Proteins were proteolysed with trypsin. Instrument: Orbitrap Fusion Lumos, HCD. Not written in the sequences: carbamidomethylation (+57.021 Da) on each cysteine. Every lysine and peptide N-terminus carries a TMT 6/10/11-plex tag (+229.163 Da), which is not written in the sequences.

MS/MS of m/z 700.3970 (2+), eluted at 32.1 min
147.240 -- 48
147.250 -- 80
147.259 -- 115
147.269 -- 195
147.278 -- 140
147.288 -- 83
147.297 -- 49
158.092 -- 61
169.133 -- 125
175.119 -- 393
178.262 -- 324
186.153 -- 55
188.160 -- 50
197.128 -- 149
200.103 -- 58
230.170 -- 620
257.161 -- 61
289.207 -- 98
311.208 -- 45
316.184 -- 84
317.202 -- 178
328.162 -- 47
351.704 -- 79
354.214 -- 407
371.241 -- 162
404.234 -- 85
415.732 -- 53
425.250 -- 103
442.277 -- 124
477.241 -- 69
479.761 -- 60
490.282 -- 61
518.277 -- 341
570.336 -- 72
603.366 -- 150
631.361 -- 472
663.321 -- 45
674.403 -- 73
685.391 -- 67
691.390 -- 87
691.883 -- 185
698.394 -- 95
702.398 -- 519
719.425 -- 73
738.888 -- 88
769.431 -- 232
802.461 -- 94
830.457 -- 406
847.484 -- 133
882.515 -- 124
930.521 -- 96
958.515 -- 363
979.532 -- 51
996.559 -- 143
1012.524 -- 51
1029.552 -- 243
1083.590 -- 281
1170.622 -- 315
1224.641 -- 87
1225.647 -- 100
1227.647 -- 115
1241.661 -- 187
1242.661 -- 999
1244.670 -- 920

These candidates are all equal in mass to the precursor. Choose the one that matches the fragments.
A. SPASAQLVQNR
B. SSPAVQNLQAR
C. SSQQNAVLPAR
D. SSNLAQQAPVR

D - SSNLAQQAPVR. Matched b and y ions per candidate: 3 for A, 5 for B, 5 for C and 17 for D.

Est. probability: 0.99
Peaks accounted for: 158.092 -> y1-NH3, 169.133 -> internal PV-CO, 175.119 -> y1, 197.128 -> internal PV, 200.103 -> internal AQ, 230.170 -> whole tag, 257.161 -> y2-NH3, 289.207 -> a1, 317.202 -> b1, 328.162 -> internal AQQ, 354.214 -> y3-NH3, 371.241 -> y3, 404.234 -> b2, 425.250 -> y4-NH3, 442.277 -> y4, 490.282 -> a3, 518.277 -> b3, 570.336 -> y5, 603.366 -> a4, 631.361 -> b4, 674.403 -> a5, 691.390 -> prec-H2O^2, 691.883 -> prec-NH3^2, 698.394 -> y6, 702.398 -> b5, 769.431 -> y7, 802.461 -> a6, 830.457 -> b6, 882.515 -> y8, 930.521 -> a7, 958.515 -> b7, 979.532 -> y9-NH3, 996.559 -> y9, 1012.524 -> b8-NH3, 1029.552 -> b8, 1083.590 -> y10